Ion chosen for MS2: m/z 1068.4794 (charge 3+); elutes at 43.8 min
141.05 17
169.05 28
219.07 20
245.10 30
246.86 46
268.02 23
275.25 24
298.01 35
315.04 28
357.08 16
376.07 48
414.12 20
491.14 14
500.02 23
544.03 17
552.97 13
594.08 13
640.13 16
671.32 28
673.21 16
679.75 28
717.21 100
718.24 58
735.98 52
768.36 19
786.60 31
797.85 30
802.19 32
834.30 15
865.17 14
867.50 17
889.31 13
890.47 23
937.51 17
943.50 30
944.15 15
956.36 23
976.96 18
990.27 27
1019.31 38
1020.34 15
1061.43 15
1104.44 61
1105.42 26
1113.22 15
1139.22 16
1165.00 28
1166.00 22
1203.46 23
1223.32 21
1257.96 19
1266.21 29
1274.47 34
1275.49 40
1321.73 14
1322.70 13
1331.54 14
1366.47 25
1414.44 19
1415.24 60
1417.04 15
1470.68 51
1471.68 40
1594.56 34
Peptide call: MDEPAESDSTNVQNNTPVAVNTGDPETDKK
Match probability: 99%
PTMs: none
Theoretical neutral mass: 3202.4208 Da
Measured neutral mass: 3202.416 Da
Order taken from the database: M1-D2, S7-D8, S9-N15, P17-V18, G23-D24, P25-E26, T27-D28
Peak identities: 275.25 is y2, 491.14 is y4, 717.21 is y6, 889.31 is y8, 990.27 is y9, 1104.44 is y10, 552.97 is y10^2, 1203.46 is y11, 1274.47 is y12, 1470.68 is y14, 735.98 is y14^2, 786.60 is y15^2, 1165.00 is y22^2, 1266.21 is y24^2, 1366.47 is y26^2, 1414.44 is y27^2, 943.50 is y27^3, 246.86 is b2, 376.07 is b3, 544.03 is b5, 673.21 is b6, 867.50 is b16^2, 834.30 is y16-H2O^2, 1321.73 is y25-H2O^2, 944.15 is b9-H2O, 219.07 is a2, 718.24 is y6+i, 1105.42 is y10+i, 1471.68 is y14+i

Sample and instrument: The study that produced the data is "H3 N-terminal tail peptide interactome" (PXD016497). Material from Xenopus laevis was analysed. Conditions of this sample: material: egg extract; extract: biotinylated H3.3 N-terminal tail peptide pull-down, streptavidin beads. Proteolysis: trypsin. Tandem mass spectra were obtained on Orbitrap Fusion by means of HCD fragmentation. The fragment scans are low resolution (about ±0.5 m/z).